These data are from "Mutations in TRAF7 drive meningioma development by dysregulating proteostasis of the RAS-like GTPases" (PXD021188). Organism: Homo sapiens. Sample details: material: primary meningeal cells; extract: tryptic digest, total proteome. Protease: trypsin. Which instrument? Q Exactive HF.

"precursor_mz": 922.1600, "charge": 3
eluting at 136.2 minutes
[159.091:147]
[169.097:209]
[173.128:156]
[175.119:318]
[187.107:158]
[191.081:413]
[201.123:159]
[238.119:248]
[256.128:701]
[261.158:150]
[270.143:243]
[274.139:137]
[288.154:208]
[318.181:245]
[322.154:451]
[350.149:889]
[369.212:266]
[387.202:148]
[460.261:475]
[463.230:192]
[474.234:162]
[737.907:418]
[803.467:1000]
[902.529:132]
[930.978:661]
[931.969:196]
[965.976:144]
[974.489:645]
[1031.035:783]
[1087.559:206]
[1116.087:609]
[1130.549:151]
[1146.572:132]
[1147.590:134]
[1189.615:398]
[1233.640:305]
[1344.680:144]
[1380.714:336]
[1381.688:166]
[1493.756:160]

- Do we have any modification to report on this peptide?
  No.

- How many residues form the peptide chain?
  It has 25 residues.

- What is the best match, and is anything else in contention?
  {"VSSLFGILSPSSDLTLSSVLWDRER": "almost certain"}

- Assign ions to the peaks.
  175.119: y1 +R | 460.261: y3 +RE | 1147.590: y9 | 737.907: y12^2 +LTL | 930.978: y16^2 | 974.489: y17^2 +S | 1031.035: y18^2 +L | 1087.559: y19^2 +I | 1116.087: y20^2 +G | 1189.615: y21^2 +F | 187.107: b2 +VS | 274.139: b3 +S | 1130.549: y9-17 | 1344.680: y11-17 | 965.976: y17-17^2 | 169.097: b2-18 | 256.128: b3-18 | 369.212: b4-18 | 173.128: SL-28 internal | 201.123: SL internal | 261.158: LF internal | 270.143: SSL-18 internal | 288.154: SSL internal | 318.181: LFG internal | 159.091: Imm-W

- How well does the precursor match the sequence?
  The calculated m/z comes out at 922.1554, for an error of +5.0 ppm.

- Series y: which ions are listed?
  y1, y3, y9, y12, y16, y17, y18, y19, y20 and y21.

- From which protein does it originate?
  Nuclear pore complex protein Nup133 (NUP133, Q8WUM0), residues 259 to 283.